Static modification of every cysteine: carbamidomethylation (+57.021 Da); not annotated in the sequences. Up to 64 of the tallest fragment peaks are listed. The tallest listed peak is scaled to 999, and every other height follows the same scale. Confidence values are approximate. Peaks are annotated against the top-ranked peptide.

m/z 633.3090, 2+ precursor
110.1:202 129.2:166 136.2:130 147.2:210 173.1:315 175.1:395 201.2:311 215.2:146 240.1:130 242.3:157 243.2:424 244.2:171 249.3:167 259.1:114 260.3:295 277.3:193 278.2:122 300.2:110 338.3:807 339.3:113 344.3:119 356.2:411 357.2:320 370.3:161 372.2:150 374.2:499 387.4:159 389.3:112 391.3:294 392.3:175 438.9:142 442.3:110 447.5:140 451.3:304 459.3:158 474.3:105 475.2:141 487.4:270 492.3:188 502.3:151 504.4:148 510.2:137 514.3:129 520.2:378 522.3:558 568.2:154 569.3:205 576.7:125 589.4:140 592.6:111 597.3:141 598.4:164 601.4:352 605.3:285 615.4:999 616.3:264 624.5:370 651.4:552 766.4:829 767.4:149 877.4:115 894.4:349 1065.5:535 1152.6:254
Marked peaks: b6 at 615.4 | y6 at 766.4 | y2 at 338.3 | y4 at 522.3 | y5 at 651.4 | y9 at 1065.5 | y1 at 175.1 | prec-H2O^2+ at 624.5 | y7 at 894.4 | a2 at 173.1 | b2 at 201.2 | y3 at 451.3 | b6 isotope at 616.3 | y10 at 1152.6 | b6-NH3 at 598.4 | b4 at 372.2 | y6 isotope at 767.4 | y4-H2O at 504.4 | b6-H2O at 597.3 | imm. Y at 136.2 | b3-H2O at 240.1 | a4 at 344.3 | y7-NH3 at 877.4
Call: LSGNQDEAIYR (likely) or LSGNQDEALYR (unlikely)
These differ only by I and L, which have the same mass.

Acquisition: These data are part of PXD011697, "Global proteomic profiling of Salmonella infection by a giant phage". The sample was sourced from Salmonella phage SPN3US. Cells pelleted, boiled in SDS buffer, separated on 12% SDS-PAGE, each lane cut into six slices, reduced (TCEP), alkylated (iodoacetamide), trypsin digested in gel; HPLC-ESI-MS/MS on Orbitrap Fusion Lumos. Sample details: material: cells; medium: M9CA medium with glucose. The protein sample was treated with trypsin for digestion. The spectra were recorded on Orbitrap Fusion Lumos. Fragment tolerance: 0.5 m/z.